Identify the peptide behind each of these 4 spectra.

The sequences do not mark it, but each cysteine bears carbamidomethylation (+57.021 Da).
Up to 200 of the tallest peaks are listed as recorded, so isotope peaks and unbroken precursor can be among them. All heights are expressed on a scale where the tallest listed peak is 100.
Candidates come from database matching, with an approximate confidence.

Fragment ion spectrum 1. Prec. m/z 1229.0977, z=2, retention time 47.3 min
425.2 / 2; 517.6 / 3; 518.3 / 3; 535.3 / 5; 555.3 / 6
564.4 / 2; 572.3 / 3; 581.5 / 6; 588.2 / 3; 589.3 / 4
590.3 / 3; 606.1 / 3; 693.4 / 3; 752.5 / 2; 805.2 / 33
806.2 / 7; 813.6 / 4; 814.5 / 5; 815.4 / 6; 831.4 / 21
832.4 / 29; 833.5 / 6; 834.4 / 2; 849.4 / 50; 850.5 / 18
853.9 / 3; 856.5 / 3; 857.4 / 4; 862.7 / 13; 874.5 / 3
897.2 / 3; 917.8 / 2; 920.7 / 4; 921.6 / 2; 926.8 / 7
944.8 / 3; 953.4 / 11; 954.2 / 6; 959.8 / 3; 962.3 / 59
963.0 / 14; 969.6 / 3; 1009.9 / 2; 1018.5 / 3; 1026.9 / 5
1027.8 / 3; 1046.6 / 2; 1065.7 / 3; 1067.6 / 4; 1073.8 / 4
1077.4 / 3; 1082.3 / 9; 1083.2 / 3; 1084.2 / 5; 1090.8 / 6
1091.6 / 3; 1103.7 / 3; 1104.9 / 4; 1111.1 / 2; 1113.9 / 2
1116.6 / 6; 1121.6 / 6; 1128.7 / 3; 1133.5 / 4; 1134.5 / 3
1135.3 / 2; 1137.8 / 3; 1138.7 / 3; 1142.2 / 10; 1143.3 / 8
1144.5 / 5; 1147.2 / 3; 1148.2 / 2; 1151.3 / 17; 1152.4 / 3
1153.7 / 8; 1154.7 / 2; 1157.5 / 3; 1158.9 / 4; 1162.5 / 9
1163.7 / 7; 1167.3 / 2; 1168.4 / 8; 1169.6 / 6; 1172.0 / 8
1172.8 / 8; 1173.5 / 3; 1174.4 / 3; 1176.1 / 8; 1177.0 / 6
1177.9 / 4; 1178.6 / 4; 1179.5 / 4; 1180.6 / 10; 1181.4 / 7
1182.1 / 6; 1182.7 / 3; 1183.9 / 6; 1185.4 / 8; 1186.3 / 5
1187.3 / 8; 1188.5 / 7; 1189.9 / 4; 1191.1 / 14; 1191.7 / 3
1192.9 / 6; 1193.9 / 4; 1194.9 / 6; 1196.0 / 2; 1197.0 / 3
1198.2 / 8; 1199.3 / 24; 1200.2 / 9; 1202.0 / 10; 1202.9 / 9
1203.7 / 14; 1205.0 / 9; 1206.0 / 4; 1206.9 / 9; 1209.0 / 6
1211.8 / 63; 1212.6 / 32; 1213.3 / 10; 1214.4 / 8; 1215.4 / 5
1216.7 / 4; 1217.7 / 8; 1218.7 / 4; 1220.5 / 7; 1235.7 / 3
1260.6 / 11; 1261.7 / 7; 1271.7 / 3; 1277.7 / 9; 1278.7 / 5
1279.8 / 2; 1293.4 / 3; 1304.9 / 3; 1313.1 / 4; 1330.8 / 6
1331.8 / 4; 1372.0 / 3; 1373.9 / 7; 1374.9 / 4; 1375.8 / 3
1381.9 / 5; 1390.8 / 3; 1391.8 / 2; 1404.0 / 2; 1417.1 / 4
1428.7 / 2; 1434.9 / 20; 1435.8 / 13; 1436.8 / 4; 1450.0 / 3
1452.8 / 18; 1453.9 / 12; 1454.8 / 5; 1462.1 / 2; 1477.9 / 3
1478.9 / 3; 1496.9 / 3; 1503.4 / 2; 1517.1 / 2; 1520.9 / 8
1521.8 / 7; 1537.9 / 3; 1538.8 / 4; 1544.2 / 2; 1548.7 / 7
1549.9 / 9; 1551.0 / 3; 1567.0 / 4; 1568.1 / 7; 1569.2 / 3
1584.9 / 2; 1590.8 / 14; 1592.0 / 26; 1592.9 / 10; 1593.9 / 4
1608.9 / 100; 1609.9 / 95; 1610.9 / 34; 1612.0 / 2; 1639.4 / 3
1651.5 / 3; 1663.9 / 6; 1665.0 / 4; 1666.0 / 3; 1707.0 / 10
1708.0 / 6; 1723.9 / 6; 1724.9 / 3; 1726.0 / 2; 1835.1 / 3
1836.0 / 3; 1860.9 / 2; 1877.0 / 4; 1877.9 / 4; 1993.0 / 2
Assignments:
y4	581.5
y10	1277.7
y11 +L	1390.8
y13 +AF	1608.9
y13 2+	805.2
y14 +D	1723.9
y14 2+	862.7
y16 2+ +AK	962.3
b4	535.3
b7 +AKD	849.4
b10 +AFL	1180.6
b14	1584.9
b16 +YE	1877.0
b19 2+ +YSR	1142.2
y10-NH3	1260.6
y13-H2O	1590.8
b5-H2O	588.2
b5-NH3	589.3
b7-H2O	831.4
b7-NH3	832.4
b10-H2O	1162.5
b7-NH3 isotope	833.5
b7 isotope	850.5
y10-NH3 isotope	1261.7
y10 isotope	1278.7
y11 isotope	1391.8
y13 isotope	1609.9
y14 isotope	1724.9
b16 isotope	1877.9
Sequence: NYQEAKDAFLGSFLYEYSRR (near certain, 99%)
Theoretical neutral mass: 2456.1761 Da
Cleavages seen: 8 of 19
Protein: Albumin (ALB, P02769)

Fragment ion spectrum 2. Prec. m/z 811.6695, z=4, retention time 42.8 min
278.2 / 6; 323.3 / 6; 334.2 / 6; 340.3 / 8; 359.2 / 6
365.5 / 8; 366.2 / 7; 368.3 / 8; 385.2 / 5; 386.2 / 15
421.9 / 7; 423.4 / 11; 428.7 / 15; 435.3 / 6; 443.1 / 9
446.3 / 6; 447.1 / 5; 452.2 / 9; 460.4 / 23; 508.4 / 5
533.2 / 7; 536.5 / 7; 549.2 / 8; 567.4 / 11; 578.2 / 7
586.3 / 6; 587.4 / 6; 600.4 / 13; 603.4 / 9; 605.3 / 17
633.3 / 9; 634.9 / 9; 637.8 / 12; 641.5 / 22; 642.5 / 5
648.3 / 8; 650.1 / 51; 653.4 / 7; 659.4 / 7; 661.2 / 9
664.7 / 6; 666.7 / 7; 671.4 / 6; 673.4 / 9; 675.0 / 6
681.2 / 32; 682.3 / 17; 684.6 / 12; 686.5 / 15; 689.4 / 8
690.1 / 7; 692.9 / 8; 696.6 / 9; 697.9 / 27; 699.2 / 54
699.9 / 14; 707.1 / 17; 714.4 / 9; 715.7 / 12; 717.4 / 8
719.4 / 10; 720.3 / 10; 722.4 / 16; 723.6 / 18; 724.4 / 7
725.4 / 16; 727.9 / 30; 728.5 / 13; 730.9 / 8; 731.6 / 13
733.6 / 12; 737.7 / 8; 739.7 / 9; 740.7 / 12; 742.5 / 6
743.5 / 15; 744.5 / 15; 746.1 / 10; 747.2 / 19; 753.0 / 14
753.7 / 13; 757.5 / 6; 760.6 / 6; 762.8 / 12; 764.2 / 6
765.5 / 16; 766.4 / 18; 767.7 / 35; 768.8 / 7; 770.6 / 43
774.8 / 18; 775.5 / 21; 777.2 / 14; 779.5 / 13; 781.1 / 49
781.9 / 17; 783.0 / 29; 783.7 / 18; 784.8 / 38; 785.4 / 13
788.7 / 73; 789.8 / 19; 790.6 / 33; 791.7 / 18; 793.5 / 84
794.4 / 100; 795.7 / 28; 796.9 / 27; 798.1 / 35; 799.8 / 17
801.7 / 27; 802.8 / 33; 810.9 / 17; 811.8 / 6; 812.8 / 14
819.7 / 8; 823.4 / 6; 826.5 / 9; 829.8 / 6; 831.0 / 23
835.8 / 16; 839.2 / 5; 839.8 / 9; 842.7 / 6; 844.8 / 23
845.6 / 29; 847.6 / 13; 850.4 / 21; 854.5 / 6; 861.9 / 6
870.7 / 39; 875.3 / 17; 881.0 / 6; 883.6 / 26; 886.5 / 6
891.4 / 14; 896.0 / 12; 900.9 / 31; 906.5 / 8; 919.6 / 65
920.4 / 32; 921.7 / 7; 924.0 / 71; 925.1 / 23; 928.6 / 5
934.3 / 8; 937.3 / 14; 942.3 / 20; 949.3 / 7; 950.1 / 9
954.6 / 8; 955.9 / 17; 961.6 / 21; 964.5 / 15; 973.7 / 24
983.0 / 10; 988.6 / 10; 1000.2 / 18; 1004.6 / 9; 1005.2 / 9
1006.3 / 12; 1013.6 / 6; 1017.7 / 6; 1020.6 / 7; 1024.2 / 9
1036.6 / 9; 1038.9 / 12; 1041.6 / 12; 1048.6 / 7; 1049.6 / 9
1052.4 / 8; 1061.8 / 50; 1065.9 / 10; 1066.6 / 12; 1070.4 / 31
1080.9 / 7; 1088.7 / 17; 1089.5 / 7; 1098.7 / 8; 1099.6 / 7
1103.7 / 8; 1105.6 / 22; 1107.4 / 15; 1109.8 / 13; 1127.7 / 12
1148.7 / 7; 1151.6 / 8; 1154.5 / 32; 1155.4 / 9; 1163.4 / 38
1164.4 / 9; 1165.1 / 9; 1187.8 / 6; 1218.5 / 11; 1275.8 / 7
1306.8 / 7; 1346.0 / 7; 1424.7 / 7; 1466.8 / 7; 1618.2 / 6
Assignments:
y6	765.5
y8 +PG	919.6
y9 +E	1048.6
y10 +G	1105.6
y11 +I	1218.5
y15 2+	788.7
y16 2+ +I	844.8
y18 2+ +GT	924.0
y19 2+ +V	973.7
y23 2+	1151.6
b6	586.3
b7 +K	714.4
b10 +VEV	1041.6
b13 2+ +GEA	650.1
b14 2+ +V	699.2
b15 2+ +G	727.9
b18 2+ +TIA	870.7
b22 2+	1070.4
b24 2+ +GE	1163.4
y8 isotope	920.4
Sequence: NLATGEKVEVGEAVGTIAAQSIGEPGTQLTM(+15.99)R (very likely, 90%)
Theoretical neutral mass: 3242.6453 Da
Cleavages seen: 15 of 31

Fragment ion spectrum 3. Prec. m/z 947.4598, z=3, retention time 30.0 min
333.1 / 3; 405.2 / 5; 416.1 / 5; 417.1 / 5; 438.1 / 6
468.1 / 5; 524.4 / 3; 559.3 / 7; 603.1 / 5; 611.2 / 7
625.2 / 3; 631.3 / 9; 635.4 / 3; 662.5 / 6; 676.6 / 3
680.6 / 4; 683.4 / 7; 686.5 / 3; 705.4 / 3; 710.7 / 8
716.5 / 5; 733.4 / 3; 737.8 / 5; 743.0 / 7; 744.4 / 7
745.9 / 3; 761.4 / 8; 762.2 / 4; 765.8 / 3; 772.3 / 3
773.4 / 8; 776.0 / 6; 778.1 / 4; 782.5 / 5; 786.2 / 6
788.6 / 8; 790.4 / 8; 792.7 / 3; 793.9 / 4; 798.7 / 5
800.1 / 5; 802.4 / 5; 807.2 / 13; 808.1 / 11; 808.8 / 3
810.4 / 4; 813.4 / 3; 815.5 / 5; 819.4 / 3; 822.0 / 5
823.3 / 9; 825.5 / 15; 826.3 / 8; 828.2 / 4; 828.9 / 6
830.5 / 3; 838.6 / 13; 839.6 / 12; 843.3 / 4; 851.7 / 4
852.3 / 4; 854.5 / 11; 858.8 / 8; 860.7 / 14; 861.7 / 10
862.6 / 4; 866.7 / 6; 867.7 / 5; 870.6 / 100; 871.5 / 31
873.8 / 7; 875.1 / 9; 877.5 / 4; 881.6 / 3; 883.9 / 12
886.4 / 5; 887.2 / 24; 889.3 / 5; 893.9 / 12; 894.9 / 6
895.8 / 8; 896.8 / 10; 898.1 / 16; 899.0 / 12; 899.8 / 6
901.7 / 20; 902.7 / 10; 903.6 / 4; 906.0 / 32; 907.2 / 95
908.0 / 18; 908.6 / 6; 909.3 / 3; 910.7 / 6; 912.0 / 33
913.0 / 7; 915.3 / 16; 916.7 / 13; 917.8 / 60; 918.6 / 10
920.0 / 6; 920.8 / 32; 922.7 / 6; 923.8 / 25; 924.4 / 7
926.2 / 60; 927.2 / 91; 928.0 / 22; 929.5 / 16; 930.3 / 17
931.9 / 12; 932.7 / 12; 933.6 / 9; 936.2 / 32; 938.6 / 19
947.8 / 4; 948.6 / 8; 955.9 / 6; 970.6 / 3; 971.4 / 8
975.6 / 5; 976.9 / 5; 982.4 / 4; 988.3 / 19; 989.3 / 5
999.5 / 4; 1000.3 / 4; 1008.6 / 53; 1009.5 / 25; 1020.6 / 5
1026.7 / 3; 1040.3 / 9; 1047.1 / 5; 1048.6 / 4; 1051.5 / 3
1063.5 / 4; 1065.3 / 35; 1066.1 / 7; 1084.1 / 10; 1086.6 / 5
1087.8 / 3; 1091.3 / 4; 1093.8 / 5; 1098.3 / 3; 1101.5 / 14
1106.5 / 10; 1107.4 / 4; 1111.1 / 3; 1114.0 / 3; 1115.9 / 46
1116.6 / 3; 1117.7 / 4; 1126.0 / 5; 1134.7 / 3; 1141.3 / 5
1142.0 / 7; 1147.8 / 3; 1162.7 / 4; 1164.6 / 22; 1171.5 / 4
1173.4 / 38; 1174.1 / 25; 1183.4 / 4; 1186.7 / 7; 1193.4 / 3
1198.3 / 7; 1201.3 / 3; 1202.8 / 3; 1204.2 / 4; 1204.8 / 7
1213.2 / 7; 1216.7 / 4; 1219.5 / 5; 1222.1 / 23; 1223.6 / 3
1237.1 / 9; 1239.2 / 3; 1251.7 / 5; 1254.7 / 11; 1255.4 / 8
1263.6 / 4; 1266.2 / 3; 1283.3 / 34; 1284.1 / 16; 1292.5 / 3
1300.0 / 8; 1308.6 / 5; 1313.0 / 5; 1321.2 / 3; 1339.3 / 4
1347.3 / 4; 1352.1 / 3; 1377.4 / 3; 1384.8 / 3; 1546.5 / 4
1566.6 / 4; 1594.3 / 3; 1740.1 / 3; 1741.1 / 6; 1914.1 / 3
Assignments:
y7	773.4
y12	1186.7
y17 2+	870.6
y18 2+ +L	927.2
y19 2+ +Y	1008.6
y20 2+ +L	1065.3
y22 2+ +DT	1173.4
y23 2+ +Y	1254.7
y24 2+ +G	1283.3
b3 +M(+15.99)QG	333.1
b5 +YD	611.2
b7 +TL	825.5
b8 +Y	988.3
b9 +L	1101.5
b24 3+	875.1
b15-H2O 2+	854.5
y21 2+ or y11	1115.9
b8 isotope	989.3
Sequence: M(+15.99)QGYDTLYLPGM(+15.99)DHAGIATQAKVEAK (near certain, 98%)
Theoretical neutral mass: 2839.3521 Da
Cleavages seen: 11 of 25
Protein: Valine--tRNA ligase (valS, Q931Q1)

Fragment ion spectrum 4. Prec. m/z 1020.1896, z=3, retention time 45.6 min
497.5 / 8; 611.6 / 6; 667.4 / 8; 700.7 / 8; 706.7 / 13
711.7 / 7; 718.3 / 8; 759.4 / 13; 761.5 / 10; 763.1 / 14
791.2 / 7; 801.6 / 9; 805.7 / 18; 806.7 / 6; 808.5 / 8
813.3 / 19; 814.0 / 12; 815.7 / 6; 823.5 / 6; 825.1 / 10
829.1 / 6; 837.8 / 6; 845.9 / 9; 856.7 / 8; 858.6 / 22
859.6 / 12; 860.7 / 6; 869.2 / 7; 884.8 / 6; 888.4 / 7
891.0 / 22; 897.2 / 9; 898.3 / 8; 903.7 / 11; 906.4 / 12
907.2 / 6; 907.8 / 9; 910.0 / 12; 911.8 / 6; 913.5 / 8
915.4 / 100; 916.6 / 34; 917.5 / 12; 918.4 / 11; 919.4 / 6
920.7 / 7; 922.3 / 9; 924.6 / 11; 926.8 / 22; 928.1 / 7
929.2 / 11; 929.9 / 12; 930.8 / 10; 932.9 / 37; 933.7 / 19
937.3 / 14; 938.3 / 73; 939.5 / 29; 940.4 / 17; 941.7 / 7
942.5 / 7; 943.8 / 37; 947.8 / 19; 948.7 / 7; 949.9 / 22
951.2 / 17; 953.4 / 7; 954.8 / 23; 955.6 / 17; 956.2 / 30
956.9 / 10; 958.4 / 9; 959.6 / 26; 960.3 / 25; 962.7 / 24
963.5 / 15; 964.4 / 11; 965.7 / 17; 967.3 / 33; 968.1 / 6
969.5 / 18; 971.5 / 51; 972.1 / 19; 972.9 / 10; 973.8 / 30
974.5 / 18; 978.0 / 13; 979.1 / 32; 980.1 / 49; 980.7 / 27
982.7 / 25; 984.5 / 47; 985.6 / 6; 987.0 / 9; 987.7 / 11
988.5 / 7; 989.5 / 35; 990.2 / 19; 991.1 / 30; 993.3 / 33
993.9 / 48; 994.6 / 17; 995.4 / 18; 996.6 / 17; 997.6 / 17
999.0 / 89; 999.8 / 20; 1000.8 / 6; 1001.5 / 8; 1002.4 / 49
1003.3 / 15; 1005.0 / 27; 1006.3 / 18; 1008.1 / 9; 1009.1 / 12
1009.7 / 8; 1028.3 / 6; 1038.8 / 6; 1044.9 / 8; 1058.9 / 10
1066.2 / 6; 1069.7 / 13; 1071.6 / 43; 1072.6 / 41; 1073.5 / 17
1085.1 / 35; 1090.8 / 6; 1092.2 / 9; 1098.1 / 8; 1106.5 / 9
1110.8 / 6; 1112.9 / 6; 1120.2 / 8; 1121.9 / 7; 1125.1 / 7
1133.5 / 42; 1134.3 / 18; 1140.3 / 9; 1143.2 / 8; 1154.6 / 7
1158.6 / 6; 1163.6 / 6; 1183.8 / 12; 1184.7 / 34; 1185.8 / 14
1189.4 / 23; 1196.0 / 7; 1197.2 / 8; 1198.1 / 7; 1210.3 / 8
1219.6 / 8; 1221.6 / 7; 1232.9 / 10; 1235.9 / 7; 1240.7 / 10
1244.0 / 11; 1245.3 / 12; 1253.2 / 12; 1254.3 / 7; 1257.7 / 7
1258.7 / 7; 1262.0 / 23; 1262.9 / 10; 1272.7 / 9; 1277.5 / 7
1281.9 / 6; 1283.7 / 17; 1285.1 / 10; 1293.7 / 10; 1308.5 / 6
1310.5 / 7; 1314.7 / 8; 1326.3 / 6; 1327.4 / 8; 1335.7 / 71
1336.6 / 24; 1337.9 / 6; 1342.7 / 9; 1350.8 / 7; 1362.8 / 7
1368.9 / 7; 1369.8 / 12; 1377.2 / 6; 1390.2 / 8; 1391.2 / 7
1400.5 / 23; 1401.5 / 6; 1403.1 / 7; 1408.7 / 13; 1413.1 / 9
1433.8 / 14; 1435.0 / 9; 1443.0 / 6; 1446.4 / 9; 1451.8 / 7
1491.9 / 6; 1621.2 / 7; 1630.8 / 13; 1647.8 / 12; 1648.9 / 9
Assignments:
y8	801.6
y9 +G	858.6
y10 +G	915.4
y12 +GV	1071.6
y13 +I	1184.7
y14 +V	1283.7
y15 2+ +K	706.7
y16 2+ +L	763.1
y23 2+	1133.5
y24 2+ +Q	1197.2
y25 2+ +E	1262.0
y26 2+ +F	1335.7
y28 3+ +LE	971.5
b12	1433.8
b14 +TL	1647.8
b16 2+ +KV	938.3
b17 2+ +I	994.6
b24 2+	1244.0
b28 2+	1443.0
y9 isotope	859.6
y10 isotope	916.6
y13 isotope	1185.8
b12 isotope	1435.0
b14 isotope	1648.9
Sequence: M(+15.99)LEFEQGFNHLATLKVIGVGGGGNNAVNR (near certain, 99%)
Theoretical neutral mass: 3057.5454 Da
Cleavages seen: 16 of 28

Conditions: Species of origin: Staphylococcus aureus. Sample details: genotype: wild type; treatment: albumin bait; extract: albumin pull-down. The digesting enzyme was trypsin. The measurements used LTQ Orbitrap Elite as the mass spectrometer and CID for fragmentation. Fragment tolerance: 0.5 m/z.